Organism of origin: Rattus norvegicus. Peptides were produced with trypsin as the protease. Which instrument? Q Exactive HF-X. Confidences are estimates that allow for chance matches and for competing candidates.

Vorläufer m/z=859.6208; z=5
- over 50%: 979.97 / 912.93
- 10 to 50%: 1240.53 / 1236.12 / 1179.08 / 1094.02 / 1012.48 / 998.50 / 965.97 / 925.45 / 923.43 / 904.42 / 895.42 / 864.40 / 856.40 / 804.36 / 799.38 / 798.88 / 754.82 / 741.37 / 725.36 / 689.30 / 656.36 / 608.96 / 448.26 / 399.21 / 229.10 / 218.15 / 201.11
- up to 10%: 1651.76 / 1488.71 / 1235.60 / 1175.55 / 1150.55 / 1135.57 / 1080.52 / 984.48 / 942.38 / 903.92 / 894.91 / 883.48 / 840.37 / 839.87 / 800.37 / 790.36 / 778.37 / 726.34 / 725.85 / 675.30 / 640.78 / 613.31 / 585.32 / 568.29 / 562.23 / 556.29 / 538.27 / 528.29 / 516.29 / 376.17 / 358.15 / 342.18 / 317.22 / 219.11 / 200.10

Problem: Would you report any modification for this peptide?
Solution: Yes. The peptide carries the following: deamidation on N9.

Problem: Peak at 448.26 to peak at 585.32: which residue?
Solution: Gap: 137.06 | Match: histidine (H) | Residue mass: 137.06

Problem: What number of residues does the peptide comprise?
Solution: The peptide has 40 residues.

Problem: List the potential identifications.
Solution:
  AFVTHGGAN[+0.9840]GVYEAIYHGIPMIGIPMFGEQHDNIAHMVAK (near certain, 98%)

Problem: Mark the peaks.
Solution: 218.15 (y2), 219.11 (b2), 229.10 (PM internal), 317.22 (y3), 358.15 (YHG internal), 376.17 (PMF internal), 448.26 (y4), 528.29 (a5), 538.27 (b5-H2O), 556.29 (b5), 562.23 (PMFGE internal), 568.29 (y10++), 585.32 (y5), 608.96 (y16+++), 613.31 (b6), 656.36 (y6), 725.36 (y13++), 741.37 (b8), 790.36 (y14-NH3++), 798.88 (y14++), 799.38 (y14++ isotope), 856.40 (b9), 864.40 (y15++), 883.48 (y8), 894.91 (b17++), 895.42 (b10-H2O), 903.92 (y16-H2O++), 904.42 (y16-NH3++), 912.93 (y16++), 923.43 (b18++), 979.97 (b19++), 998.50 (y9), 1012.48 (b11), 1094.02 (b21++), 1135.57 (y10), 1150.55 (b22++), 1175.55 (b12), 1179.08 (b23++), 1235.60 (b24++), 1488.71 (b15), 1651.76 (b16)

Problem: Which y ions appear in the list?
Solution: y2, y3, y4, y5, y6, y8, y9, y10, y13, y14, y15 and y16.

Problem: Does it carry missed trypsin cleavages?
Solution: No, none.

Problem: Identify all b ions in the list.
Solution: b2, b5, b6, b8, b9, b11, b12, b15, b16, b17, b18, b19, b21, b22, b23 and b24.